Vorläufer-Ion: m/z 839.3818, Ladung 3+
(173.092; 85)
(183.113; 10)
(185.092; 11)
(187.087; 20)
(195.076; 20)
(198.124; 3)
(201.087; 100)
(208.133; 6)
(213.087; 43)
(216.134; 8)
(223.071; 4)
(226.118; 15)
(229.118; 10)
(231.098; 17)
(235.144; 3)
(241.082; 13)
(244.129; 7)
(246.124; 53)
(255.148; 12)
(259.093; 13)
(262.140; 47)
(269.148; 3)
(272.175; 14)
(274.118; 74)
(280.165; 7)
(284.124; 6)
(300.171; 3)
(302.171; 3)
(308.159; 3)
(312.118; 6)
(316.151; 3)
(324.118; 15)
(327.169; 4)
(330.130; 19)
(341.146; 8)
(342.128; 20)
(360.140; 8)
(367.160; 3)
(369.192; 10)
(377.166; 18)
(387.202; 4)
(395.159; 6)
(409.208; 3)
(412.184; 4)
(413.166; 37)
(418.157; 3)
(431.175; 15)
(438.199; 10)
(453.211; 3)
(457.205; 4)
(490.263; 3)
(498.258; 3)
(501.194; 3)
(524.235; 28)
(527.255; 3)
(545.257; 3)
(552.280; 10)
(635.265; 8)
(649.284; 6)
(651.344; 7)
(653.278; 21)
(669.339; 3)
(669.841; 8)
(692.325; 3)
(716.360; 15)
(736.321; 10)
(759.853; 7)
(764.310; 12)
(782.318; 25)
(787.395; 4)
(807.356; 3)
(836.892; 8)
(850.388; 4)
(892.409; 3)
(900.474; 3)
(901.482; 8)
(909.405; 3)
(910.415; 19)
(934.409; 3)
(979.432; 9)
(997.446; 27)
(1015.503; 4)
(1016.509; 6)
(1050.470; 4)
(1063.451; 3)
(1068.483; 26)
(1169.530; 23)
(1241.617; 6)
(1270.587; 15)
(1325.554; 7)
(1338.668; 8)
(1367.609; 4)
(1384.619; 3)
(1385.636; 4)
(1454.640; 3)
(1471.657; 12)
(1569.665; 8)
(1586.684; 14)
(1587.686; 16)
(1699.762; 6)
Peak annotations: a2 = 173.092, internal SK-H2O = 198.124, b2 = 201.087, internal ET-H2O = 213.087, internal SK = 216.134, internal LD = 229.118, internal ET = 231.098, internal EE-H2O = 241.082, y2-H2O = 244.129, internal SW-CO = 246.124, internal EE = 259.093, y2 = 262.140, internal WL-CO = 272.175, internal SW = 274.118, internal WL = 300.171, internal TIS = 302.171, b3-H2O = 312.118, internal LDS = 316.151, b3 = 330.130, y3-NH3 = 360.140, internal ISW-H2O = 369.192, y3 = 377.166, internal ISW = 387.202, b4-H2O = 413.166, internal DSNT = 418.157, b4 = 431.175, y4 = 524.235, y5-H2O = 635.265, y5 = 653.278, y6-H2O = 764.310, y6 = 782.318, y15^2+ = 850.388, y7-H2O = 892.409, y7 = 910.415, y8-H2O = 979.432, y8 = 997.446, y9-H2O = 1050.470, y9 = 1068.483, y10 = 1169.530, y11 = 1270.587, y12-NH3 = 1367.609, y12 = 1384.619, y13-NH3 = 1454.640, y13 = 1471.657, y14-NH3 = 1569.665, y14 = 1586.684, y14 13C = 1587.686, y15 = 1699.762
Putative IDs:
  AEETISWLDSNTTASKEEFDDK (0.99)
Molecular formula: C107H162N26O44 | Monoisotopic mass: 2515.1238 Da | Share of listed intensity explained: 72% | Bond coverage: 17 of 21 | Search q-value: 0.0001 | Protein match: Heat shock protein SSA1 (SSA1, P10591) | Protein positions: 569-590 | Organism: Saccharomyces cerevisiae | Observed mass: 2515.124 Da | Order not shown by the fragments: A1-E2, I5-W7, D21-K22

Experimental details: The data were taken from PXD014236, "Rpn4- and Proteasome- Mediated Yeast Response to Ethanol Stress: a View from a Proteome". Species of origin: Saccharomyces cerevisiae. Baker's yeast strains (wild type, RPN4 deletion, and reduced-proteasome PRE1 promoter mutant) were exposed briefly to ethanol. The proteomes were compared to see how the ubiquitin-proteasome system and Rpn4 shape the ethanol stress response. Cells lysed by sonication in ProteaseMAX, reduced, alkylated, trypsin digested, desalted on Oasis HLB. Nano LC C18 (120 min gradient) on Q Exactive HF, DDA top 15. Recorded for this sample: medium: YPD. Proteins were digested with trypsin. The instrument used was Q Exactive HF.